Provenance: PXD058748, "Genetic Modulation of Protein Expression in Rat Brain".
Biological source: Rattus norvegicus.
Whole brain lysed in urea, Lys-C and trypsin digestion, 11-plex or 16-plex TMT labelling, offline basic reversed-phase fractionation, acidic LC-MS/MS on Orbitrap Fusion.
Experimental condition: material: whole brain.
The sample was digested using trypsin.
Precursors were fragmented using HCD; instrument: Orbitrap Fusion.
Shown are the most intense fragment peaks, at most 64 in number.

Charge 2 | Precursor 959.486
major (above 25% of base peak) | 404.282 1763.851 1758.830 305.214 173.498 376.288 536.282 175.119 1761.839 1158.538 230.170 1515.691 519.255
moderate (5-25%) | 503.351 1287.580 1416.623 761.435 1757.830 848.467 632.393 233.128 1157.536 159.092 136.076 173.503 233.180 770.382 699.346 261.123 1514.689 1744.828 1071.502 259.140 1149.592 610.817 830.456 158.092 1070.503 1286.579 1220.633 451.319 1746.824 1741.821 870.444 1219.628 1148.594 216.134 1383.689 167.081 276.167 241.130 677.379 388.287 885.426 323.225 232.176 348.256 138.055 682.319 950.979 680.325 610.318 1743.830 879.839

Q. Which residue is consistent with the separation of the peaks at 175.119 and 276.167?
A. Gap of 101.048 observed, consistent with residue mass 101.048 for threonine (T).

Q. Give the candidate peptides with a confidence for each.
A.
* (tmtpro)-VVEESWNAYPYTR, probability 0.99

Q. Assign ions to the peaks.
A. 404.282 [b1+], 305.214 [whole tag], 376.288 [a1+], 536.282 [y4+], 175.119 [y1+], 519.255 [y4-NH3+], 503.351 [b2+], 761.435 [b4+], 848.467 [b5+], 632.393 [b3+], 233.128 [internal YP-CO], 1157.536 [y9+], 159.092 [imm. W], 136.076 [imm. Y], 770.382 [y6+], 699.346 [y5+], 261.123 [internal YP], 1514.689 [y12+], 1071.502 [y8+ isotope], 259.140 [y2-NH3+], 1149.592 [b7+ isotope], 830.456 [b5-H2O+], 158.092 [y1-NH3+], 1070.503 [y8+], 1286.579 [y10+], 1220.633 [b8+ isotope], 1219.628 [b8+], 1148.594 [b7+], 276.167 [y2+], 682.319 [y5-NH3+], 950.979 [prec-NH3++]

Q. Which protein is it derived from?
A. Phosphatidylinositol transfer protein, membrane-associated 2 (Pitpnm2, A0A8I6AUE0), residues 84 to 96.

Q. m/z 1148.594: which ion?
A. m/z: 1148.594 | Ion: b7+ | Description: the first 7 residues (VVEESWN), charge 1+